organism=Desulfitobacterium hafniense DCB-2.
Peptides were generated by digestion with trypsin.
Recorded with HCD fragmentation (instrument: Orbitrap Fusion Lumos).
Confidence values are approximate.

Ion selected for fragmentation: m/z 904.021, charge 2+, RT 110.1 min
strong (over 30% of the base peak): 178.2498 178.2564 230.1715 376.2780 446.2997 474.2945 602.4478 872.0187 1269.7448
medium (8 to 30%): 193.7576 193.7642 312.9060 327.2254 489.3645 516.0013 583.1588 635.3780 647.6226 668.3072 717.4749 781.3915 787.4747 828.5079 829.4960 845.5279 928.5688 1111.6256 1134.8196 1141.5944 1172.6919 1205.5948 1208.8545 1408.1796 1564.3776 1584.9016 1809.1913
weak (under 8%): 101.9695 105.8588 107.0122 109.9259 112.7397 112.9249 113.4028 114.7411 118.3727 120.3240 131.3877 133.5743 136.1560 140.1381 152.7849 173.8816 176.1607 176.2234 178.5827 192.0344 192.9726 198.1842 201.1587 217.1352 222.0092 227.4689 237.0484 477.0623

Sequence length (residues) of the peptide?
It contains 11 residues.

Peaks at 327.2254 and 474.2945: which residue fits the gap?
Subtraction gives 147.0691, which matches the residue mass of phenylalanine (F) (147.0684).

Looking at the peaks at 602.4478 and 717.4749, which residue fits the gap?
Gap of 115.0271 observed, consistent with residue mass 115.0269 for aspartate (D).

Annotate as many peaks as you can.
y1 376.2780
y2 489.3645
y3 602.4478
y4 717.4749
y5 845.5279
b1 327.2254
b2 474.2945
b8 1205.5948
y5-NH3 828.5079
y6-CH4SO 928.5688
y8-CH4SO 1172.6919
y9-CH4SO 1269.7448
b8-CH4SO 1141.5944
a2 446.2997
p-CH4SO^2 872.0187
intact tag 230.1715

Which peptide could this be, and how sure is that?
[TMT6plex]-PFPPFM[Oxidation]QDLIK[TMT6plex] (fairly confident); alternatively [TMT6plex]-PFP[Oxidation]PFMQDLIK[TMT6plex] (doubtful); alternatively [TMT6plex]-PFPP[Oxidation]FMQDLIK[TMT6plex] (doubtful)
These differ only in where the modification sits.

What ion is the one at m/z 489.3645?
mz=489.3645; ion=y2; description=the last 2 residues (IK), charge 1+

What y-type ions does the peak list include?
y1, y2, y3, y4 and y5.

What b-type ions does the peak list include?
b1, b2 and b8.

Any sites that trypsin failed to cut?
No missed sites.